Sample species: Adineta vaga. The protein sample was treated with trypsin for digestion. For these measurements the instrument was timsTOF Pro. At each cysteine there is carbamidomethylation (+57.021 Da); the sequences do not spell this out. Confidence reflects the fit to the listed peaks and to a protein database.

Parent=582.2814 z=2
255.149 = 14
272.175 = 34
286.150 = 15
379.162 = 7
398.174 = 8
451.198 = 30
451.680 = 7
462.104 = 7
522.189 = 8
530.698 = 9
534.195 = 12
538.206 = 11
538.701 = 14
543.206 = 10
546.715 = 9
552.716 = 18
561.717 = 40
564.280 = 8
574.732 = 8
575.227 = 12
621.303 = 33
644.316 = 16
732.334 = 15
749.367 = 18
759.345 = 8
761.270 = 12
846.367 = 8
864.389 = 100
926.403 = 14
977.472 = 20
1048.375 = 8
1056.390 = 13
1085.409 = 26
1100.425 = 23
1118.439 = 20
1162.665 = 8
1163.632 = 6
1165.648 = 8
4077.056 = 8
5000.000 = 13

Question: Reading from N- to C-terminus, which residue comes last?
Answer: K (lysine).

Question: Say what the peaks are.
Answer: 451.198 [y4+], 564.280 [y5+], 621.303 [y6+], 749.367 [y7+], 864.389 [y8+], 977.472 [y9+], 732.334 [y7-NH3+], 272.175 [a2+]

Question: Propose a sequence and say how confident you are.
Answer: WIDQGIGCSK
How sure: 99%

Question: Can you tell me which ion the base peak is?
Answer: m/z 864.389 is y8+: the last 8 residues (DQGIGCSK), charge 1+.

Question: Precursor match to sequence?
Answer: +3.6 ppm, based on a calculated m/z of 582.2793.